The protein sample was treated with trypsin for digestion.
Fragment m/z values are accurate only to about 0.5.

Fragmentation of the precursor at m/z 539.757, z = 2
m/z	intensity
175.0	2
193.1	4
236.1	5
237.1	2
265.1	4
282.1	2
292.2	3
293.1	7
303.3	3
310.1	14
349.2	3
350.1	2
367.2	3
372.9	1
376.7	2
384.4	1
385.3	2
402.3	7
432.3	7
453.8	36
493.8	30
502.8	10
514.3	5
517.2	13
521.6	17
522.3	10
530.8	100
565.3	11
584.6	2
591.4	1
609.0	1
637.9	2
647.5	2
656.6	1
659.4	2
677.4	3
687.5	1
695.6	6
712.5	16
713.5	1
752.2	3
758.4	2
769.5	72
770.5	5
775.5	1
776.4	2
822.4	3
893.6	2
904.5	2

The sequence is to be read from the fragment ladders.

At charge 2+, a precursor m/z of 539.757 gives a neutral mass of 1077.499 Da.

Starting from water plus a proton (19.018), the y series reads from the C-terminus:
y2 303.3: +284.3 = a gap, perhaps F + H, or H + M(+15.99), or K/Q + R
y3 402.3: +99.0 = V
y4 565.3: +163.0 = Y
y5 712.5: +147.2 = F
y6 769.5: +57.0 = G
Remaining mass between the last y ion and MH+: 309.0 = a stretch of undetermined residues

Start at 1.007 (a proton) and follow the b series from the N-terminus:
b? 310.1: +309.1 = a stretch of undetermined residues
b? 367.2: +57.1 = G
b? 514.3: +147.1 = F
b? 677.4: +163.1 = Y
b? 776.4: +99.0 = V
b? 904.5: +128.1 = K/Q
From the last b ion to the whole peptide (MH+, less water): 156.0 = R

Combined: {309.1}GFYV(K/Q)R. These steps give only the mass of each gap.

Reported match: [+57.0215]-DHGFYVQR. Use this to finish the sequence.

309.1 = [+57.0215]-DH (calculated 309.107)
Its calculated mass is 1077.499 Da, and the precursor gives 1077.499.

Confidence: fairly confident, 90%
Peak labels:
530.8	prec-H2O²⁺
769.5	y6
453.8	y7²⁺
712.5	y5
310.1	b2
565.3	y4
402.3	y3
770.5	y6 13C
514.3	b4
292.2	b2-H2O
303.3	y2
677.4	b5
367.2	b3
349.2	b3-H2O
776.4	b6
904.5	b7
713.5	y5 13C